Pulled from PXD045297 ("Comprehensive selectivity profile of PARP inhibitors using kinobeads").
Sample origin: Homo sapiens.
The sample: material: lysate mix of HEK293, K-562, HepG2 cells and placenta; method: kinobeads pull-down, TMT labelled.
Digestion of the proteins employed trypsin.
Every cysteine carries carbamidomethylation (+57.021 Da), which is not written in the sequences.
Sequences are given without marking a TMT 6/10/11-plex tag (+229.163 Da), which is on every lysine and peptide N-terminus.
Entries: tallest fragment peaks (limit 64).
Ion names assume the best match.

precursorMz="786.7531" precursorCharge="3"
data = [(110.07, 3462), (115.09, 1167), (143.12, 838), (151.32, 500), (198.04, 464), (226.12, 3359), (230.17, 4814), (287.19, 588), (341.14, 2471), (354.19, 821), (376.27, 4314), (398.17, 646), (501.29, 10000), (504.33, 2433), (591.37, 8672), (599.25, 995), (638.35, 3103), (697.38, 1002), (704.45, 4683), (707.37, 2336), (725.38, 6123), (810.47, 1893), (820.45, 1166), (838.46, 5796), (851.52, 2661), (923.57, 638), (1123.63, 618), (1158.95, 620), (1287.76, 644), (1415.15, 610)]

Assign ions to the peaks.
376.27: y1 +K, 504.33: y2 +Q, 591.37: y3 +S, 704.45: y4 +I, 851.52: y5 +F, 1123.63: y8 +SNA, 287.19: b1 +G, 501.29: b3 +VD, 638.35: b4 +H, 725.38: b5 +S, 838.46: b6 +L, 707.37: b5-H2O, 354.19: b5-H2O++, 820.45: b6-H2O, 697.38: a5, 810.47: a6, 226.12: internal-PQ, 341.14: internal-PQD, 398.17: internal-PQDG, 110.07: H immonium, 230.17: intact tag

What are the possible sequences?
GVDHSLPQDGSNAFISQK
Est. probability: 0.99

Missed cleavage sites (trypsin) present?
Count: 0.

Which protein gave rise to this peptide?
Cyclin-T1 (CCNT1, O60563), residues 359 to 376.

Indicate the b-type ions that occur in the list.
b1, b3, b4, b5 and b6.